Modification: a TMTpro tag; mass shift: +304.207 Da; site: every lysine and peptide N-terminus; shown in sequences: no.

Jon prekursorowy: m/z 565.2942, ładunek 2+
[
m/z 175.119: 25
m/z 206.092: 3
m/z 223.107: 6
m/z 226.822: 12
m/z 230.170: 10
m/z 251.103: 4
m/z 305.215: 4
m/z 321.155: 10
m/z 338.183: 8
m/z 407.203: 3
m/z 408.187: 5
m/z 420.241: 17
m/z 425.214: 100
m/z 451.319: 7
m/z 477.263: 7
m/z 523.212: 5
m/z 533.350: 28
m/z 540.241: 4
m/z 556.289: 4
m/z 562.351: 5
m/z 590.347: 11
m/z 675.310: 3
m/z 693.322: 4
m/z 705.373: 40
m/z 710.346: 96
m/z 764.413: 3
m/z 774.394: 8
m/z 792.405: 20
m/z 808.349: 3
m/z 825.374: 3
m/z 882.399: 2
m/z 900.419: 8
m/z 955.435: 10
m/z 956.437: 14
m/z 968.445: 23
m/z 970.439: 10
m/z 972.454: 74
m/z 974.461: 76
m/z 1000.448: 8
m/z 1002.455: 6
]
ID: DGLDSYR
Estimated confidence: firm, 99%
Precursor error: +0.2 ppm
Intensity explained: 57%
Bond coverage: 6 of 6
Precursor neutral mass: 1128.574 Da
Annotation:
175.119	y1
223.107	int(SY-CO)
251.103	int(SY)
305.215	intact tag
321.155	y2-NH3
338.183	y2
407.203	y3-H2O
408.187	y3-NH3
420.241	b1
425.214	y3
477.263	b2
523.212	y4-NH3
540.241	y4
556.289	p-H2O(2+)
562.351	a3
590.347	b3
693.322	y6-NH3
705.373	b4
710.346	y6
764.413	a5
774.394	b5-H2O
792.405	b5

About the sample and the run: Proteolysis was carried out with trypsin. The instrument was Orbitrap Fusion Lumos.